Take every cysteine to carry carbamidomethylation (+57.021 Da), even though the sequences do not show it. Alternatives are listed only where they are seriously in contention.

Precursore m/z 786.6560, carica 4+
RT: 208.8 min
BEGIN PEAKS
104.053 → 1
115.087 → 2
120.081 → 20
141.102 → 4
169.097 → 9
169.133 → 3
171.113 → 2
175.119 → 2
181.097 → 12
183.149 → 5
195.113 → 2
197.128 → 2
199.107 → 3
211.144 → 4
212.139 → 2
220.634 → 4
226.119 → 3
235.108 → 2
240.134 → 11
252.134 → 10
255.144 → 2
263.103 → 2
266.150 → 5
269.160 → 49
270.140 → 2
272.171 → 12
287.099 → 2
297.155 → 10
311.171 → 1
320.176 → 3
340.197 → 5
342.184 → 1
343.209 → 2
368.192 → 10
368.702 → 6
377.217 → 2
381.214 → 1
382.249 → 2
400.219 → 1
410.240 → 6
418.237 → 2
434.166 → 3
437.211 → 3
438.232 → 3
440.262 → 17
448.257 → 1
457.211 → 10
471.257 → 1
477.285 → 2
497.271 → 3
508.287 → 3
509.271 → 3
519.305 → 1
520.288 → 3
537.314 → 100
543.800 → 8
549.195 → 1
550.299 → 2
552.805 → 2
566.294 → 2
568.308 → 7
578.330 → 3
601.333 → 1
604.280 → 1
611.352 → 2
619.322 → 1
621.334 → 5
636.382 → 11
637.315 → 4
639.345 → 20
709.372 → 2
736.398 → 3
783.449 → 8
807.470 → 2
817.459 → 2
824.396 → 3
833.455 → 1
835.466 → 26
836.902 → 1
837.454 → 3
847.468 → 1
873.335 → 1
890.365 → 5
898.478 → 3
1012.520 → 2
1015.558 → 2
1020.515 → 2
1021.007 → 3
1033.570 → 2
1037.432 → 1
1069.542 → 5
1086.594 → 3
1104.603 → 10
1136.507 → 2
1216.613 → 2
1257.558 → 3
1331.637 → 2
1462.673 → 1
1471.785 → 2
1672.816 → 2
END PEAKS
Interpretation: PAAGLSAAPVPTAPAAGAPLMDFGNDFVPPAPR
Confidence: high
PTMs: none | Elemental formula: C143H219N37O41S | Precursor error: +1.2 ppm | Intensity explained: 83% | Source protein: Reticulon-4 (RTN4, Q9NQC3) | Position in protein: 59-91 | Taxon: Homo sapiens | Order not shown by the fragments: P1-A2, P11-T12, P14-A18, P19-L20
Fragment ions: 537.314 is y5, 269.160 is y5²⁺, 835.466 is b10, 639.345 is b8, 120.081 is immonium F, 440.262 is y4, 181.097 is internal-PT-H2O, 272.171 is y2, 636.382 is y6, 240.134 is b3, 368.192 is internal-PAAGA, 457.211 is internal-PLMD, 297.155 is b4, 1104.603 is b13, 169.097 is b2, 783.449 is y7, 568.308 is b7, 410.240 is b5, 266.150 is internal-PPA, 621.334 is b8-H2O, 183.149 is internal-PL-CO, 1069.542 is y10, 211.144 is internal-PL, 220.634 is y4²⁺, 141.102 is a2, 520.288 is y5-NH3, 434.166 is internal-DFGN, 898.478 is y8, 199.107 is internal-PT, 736.398 is b9, 1086.594 is b13-H2O, 169.133 is internal-PV-CO, 438.232 is internal-PTAPA, 509.271 is internal-PTAPAA, 497.271 is b6, 226.119 is internal-GAP, 1015.558 is b12-H2O, 1012.520 is y9, 817.459 is b10-H2O, 1471.785 is b18, 550.299 is b7-H2O, 1672.816 is y15, 175.119 is y1, 611.352 is a8, 1216.613 is y11, 1033.570 is b12, 255.144 is y2-NH3, 1331.637 is y12, 197.128 is internal-PV, 807.470 is a10, 195.113 is internal-PP, 171.113 is internal-GL, 343.209 is y3, 235.108 is internal-DF-CO, 263.103 is internal-DF, 287.099 is internal-GND, 212.139 is a3, 342.184 is internal-PLM, 311.171 is internal-APAA, 604.280 is internal-PLMDF, 104.053 is immonium M, 836.902 is y15²⁺, 1462.673 is y13

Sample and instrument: The material is from Homo sapiens. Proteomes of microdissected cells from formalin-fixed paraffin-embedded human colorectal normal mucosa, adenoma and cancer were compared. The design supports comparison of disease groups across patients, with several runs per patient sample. Recorded for this sample: material: colorectal tissue, microdissected cells (FFPE); clinical group: adenoma. Peptides were produced with trypsin as the protease. The method of fragmentation was HCD.